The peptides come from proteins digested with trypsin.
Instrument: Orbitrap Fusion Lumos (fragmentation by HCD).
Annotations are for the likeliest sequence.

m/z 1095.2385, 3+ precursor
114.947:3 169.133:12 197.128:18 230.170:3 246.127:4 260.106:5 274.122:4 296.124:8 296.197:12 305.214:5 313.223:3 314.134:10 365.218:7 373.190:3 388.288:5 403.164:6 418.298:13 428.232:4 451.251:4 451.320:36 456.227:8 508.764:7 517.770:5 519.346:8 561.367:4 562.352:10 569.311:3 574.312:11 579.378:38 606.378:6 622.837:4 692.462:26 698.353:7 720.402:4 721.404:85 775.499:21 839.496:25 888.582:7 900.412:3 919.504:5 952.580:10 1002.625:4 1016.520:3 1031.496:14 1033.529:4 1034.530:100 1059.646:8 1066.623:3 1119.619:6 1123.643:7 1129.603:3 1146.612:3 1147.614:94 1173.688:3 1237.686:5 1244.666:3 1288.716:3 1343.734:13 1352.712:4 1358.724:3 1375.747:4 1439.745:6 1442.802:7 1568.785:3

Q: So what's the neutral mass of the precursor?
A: The value is 3282.694 Da, the product of (m/z − 1.00728) and 3.

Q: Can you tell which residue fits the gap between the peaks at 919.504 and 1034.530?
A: The match is aspartate (D): gap 115.026, residue mass 115.027.

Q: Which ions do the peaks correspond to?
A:
| m/z | ion |
|---|---|
| 169.133 | int(PV-CO) |
| 197.128 | int(PV) |
| 246.127 | int(C[+57.0215]L-CO) |
| 260.106 | int(VC[+57.0215]) |
| 274.122 | int(C[+57.0215]L) |
| 296.124 | int(DPT-H2O) |
| 296.197 | int(PVV) |
| 305.214 | tag ion |
| 314.134 | int(DPT) |
| 373.190 | int(VC[+57.0215]L) |
| 403.164 | int(C[+57.0215]LE) |
| 418.298 | b1 |
| 451.320 | y1 |
| 456.227 | int(PVVC[+57.0215]) |
| 519.346 | b2 |
| 561.367 | y2-H2O |
| 562.352 | y2-NH3 |
| 569.311 | int(PVVC[+57.0215]L) |
| 579.378 | y2 |
| 606.378 | b3 |
| 692.462 | y3 |
| 698.353 | int(PVVC[+57.0215]LE) |
| 721.404 | b4 |
| 775.499 | y4-CH4SO |
| 839.496 | y4 |
| 888.582 | y5-CH4SO |
| 919.504 | b6 |
| 952.580 | y5 |
| 1002.625 | y6-CH4SO |
| 1016.520 | b7-H2O |
| 1034.530 | b7 |
| 1059.646 | y7-CH4SO |
| 1066.623 | y6 |
| 1119.619 | a8 |
| 1123.643 | y7 |
| 1129.603 | b8-H2O |
| 1147.614 | b8 |
| 1173.688 | y8-CH4SO |
| 1237.686 | y8 |
| 1244.666 | b9 |
| 1288.716 | y9-CH4SO |
| 1343.734 | b10 |
| 1352.712 | y9 |
| 1375.747 | y10-CH4SO |
| 1439.745 | y10 |
| 1442.802 | b11 |
| 1568.785 | y11 |

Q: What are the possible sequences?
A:
* [+304.2071]-LTSDPTDIPVVC[+57.0215]LESDNGNIM[+15.9949]IQK[+304.2071]	99%

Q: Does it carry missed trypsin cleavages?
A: No missed cleavages.

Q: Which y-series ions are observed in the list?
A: y1, y2, y3, y4, y5, y6, y7, y8, y9, y10 and y11.

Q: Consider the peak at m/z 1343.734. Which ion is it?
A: For m/z 1343.734, the assignment is b10: the first 10 residues (LTSDPTDIPV), charge 1+.